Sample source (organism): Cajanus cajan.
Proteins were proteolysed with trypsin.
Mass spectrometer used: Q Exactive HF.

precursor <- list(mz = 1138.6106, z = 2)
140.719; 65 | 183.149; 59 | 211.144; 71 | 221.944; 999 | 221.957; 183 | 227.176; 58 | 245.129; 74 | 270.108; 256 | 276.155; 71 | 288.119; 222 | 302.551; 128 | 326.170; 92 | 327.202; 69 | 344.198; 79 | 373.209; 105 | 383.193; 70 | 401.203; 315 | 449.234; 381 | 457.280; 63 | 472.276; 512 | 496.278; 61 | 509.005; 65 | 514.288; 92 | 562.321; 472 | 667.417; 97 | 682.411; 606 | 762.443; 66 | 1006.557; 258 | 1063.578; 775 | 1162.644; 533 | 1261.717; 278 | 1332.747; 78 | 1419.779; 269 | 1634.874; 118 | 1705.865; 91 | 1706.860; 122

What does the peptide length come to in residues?
23 amino acid residues.

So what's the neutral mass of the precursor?
Multiplying (m/z − 1.00728) by 2 gives a neutral mass of 2275.207 Da.

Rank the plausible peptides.
ASEILQSQSAVVGPFTVIGSGTK - 99%

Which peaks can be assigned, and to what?
449.23 y5
562.32 y6
762.44 y8
1006.56 y10
1063.58 y11
1162.64 y12
1261.72 y13
1332.75 y14
1419.78 y15
1634.87 y17
288.12 b3
401.20 b4
514.29 b5
270.11 b3-H2O
383.19 b4-H2O
496.28 b5-H2O
373.21 a4
227.18 internal IL
245.13 internal PF
327.20 internal AVVG

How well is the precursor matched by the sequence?
Theoretical m/z 1138.6103; mass error +0.3 ppm.

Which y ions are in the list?
y5, y6, y8, y10, y11, y12, y13, y14, y15 and y17.

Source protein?
Translation initiation factor eIF2B subunit epsilon (KK1_011030, A0A151TXI2), residues 331 to 353.